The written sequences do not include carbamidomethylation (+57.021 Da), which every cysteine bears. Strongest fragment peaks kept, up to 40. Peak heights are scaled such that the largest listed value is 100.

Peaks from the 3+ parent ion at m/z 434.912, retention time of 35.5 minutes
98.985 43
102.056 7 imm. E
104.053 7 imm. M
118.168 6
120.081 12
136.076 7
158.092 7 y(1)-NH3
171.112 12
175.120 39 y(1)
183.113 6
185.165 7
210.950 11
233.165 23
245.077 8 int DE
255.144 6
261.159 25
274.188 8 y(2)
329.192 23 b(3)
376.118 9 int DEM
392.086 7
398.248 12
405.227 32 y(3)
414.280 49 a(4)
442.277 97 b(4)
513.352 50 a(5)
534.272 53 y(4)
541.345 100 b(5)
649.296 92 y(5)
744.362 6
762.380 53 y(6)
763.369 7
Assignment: RATIVLDEMVR
Assignment confidence: firm
Also possible: none in contention
Mods: none
Chemical formula: C55H99N17O17S
Measured neutral mass: 1301.714 Da

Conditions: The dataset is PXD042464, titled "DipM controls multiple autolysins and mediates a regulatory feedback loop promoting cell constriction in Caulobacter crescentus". Derived from Caulobacter vibrioides. Conditions of this sample: strain: NA1000 derivative; material: cells; extract: anti-FLAG co-immunoprecipitation after formaldehyde crosslinking. Proteolytic enzyme: trypsin. Instrument used: Q Exactive Plus. Fragmentation used: HCD.